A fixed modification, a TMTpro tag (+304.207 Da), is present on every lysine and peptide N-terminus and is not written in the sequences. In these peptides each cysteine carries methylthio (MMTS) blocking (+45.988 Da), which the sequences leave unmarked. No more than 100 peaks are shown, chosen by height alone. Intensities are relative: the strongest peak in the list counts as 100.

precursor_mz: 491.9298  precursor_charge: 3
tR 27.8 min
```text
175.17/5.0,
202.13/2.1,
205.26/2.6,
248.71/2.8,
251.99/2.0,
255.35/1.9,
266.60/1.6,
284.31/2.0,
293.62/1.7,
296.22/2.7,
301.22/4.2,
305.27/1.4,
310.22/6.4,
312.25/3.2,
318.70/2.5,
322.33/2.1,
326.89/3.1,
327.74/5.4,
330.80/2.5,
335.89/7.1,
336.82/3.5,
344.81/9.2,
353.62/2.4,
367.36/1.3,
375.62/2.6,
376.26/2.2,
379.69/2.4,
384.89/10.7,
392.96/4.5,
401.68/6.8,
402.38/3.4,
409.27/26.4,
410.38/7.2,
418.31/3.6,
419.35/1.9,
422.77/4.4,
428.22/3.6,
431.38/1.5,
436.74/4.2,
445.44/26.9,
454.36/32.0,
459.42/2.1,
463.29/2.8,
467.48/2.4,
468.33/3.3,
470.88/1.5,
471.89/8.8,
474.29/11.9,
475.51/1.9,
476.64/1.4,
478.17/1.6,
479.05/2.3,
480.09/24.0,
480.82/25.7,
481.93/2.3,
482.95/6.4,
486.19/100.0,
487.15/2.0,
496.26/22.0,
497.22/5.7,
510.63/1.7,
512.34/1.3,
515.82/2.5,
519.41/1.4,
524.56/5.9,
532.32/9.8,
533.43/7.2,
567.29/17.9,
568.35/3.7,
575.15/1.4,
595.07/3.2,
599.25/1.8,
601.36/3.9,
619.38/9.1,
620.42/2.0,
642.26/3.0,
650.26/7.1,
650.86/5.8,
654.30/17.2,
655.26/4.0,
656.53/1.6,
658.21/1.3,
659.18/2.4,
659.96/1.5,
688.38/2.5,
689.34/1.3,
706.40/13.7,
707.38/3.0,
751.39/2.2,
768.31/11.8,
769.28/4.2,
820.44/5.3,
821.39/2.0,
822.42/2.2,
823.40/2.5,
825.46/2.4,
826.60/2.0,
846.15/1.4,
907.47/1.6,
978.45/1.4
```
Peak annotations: 486.19 -> precursor-H2O^3+ | 454.36 -> b6^2+ | 445.44 -> b6-H2O^2+ | 409.27 -> y3 | 480.82 -> b7-H2O^2+ | 496.26 -> y4 | 567.29 -> y5 | 654.30 -> y6 | 706.40 -> b4 | 768.31 -> y7 | 384.89 -> y7^2+ | 532.32 -> b2 | 619.38 -> b3 | 471.89 -> y9^2+ | 410.38 -> y3 13C | 497.22 -> y4 13C | 327.74 -> y6^2+ | 820.44 -> b5 | 175.17 -> y1 | 769.28 -> y7 13C | 655.26 -> y6 13C | 601.36 -> b3-H2O | 568.35 -> y5 13C | 418.31 -> b1 | 428.22 -> y8^2+ | 312.25 -> y2 | 707.38 -> b4 13C | 688.38 -> b4-H2O | 821.39 -> b5 13C | 620.42 -> b3 13C | 907.47 -> b6 | 689.34 -> b4-H2O 13C
Candidate sequences:
- LNSSNSASPHR: 99%
Matched intensity: 64%; Backbone bonds with an ion: 10 of 10; Neutral mass: 1472.768 Da

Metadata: Species sampled: Homo sapiens. The study used BioID proximity labelling to identify proteins near the receptor tyrosine kinase ALK in neuroblastoma cells. Cells expressing inducible ALK-BirA* fusions were stimulated with ALKAL ligands with or without the ALK inhibitor lorlatinib. Biotinylated proteins were pulled down and quantified by TMT multiplexing. Conditions of this sample: strain: neuroblastoma cell line expressing inducible ALK-BirA*; material: cells; extract: streptavidin pull-down of biotinylated proteins. The sample was digested using trypsin. Spectra were recorded on Orbitrap Fusion Lumos using CID fragmentation. The fragment scans are low resolution (about ±0.5 m/z).